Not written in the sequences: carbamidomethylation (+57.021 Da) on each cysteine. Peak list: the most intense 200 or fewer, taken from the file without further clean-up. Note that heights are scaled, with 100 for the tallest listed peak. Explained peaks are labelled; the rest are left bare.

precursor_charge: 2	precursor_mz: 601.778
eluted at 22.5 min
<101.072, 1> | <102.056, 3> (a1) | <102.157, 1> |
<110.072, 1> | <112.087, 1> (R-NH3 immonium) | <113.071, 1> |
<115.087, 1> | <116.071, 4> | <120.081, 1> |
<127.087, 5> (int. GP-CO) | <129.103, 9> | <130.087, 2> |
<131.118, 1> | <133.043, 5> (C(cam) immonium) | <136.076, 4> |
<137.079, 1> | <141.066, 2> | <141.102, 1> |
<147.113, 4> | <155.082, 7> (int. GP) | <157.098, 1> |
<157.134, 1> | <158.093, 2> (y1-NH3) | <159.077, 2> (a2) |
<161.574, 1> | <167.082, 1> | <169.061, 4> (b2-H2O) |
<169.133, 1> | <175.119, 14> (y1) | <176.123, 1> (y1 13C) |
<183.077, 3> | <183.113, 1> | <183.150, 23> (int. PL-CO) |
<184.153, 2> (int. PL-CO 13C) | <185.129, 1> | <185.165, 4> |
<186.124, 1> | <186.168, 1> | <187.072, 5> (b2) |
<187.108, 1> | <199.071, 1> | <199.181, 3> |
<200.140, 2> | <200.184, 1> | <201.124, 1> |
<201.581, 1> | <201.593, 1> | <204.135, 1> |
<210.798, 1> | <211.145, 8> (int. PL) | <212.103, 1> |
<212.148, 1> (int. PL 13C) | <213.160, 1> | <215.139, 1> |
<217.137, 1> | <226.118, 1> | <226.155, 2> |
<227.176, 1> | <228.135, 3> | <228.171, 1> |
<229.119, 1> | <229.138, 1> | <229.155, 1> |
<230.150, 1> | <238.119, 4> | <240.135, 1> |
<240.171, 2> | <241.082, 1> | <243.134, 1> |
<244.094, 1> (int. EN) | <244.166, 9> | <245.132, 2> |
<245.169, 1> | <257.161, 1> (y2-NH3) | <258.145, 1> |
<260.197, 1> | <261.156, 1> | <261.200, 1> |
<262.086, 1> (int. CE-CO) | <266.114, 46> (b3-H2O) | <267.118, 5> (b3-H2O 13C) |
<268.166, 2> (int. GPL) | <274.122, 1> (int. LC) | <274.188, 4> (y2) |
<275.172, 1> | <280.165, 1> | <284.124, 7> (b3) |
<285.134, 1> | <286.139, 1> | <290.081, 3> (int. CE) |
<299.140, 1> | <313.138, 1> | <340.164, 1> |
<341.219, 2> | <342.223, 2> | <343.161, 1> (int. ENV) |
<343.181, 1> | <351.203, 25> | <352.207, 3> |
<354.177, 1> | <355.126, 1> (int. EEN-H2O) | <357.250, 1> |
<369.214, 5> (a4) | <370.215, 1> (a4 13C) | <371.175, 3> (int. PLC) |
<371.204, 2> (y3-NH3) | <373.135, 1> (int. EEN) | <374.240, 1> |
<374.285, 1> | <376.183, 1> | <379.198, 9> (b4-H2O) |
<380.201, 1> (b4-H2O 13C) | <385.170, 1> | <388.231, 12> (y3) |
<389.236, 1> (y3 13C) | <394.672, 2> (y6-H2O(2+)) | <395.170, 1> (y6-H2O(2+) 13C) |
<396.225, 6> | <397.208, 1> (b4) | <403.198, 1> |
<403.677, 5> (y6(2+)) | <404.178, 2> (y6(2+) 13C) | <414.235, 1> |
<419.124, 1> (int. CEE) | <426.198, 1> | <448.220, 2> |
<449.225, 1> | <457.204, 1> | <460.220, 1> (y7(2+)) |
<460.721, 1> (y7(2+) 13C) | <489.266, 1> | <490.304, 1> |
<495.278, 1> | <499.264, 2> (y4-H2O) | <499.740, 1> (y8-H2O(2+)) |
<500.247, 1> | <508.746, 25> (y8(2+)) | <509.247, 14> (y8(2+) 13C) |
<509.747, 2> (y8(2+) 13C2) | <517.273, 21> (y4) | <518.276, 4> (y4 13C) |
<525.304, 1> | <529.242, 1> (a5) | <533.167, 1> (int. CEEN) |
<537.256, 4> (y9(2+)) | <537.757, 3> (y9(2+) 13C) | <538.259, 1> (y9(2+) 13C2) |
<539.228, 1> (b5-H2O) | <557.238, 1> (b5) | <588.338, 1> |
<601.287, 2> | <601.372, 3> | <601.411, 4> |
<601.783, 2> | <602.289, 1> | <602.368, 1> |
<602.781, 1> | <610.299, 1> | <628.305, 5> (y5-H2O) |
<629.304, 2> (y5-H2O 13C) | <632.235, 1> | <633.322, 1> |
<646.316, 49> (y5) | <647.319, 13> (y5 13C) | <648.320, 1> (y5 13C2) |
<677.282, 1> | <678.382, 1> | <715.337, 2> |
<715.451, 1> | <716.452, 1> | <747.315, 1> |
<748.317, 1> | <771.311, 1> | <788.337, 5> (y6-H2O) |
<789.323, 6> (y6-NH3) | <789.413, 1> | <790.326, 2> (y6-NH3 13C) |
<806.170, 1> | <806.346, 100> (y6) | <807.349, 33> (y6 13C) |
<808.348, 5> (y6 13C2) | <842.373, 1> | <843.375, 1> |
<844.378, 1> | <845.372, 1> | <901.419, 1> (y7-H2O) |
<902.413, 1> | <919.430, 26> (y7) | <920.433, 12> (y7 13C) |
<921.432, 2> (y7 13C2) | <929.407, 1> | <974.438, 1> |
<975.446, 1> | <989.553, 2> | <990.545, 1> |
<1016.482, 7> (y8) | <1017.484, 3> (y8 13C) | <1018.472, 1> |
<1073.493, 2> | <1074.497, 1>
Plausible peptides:
* EGPLCEENVR (prob. 0.99)
Mods: only the fixed ones
Chemical formula: C48H79N15O19S
Calculated monoisotopic mass: 1201.5397 Da
Cleavages seen: 9 of 9
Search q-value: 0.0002
Protein match: Translation elongation factor 2-like (LOC116294198, A0A6P8HY58)
Residues: 672-681

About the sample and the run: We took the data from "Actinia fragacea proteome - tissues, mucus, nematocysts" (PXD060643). organism=Actinia fragacea. Digestion: trypsin. Instrument: Q Exactive HF, HCD.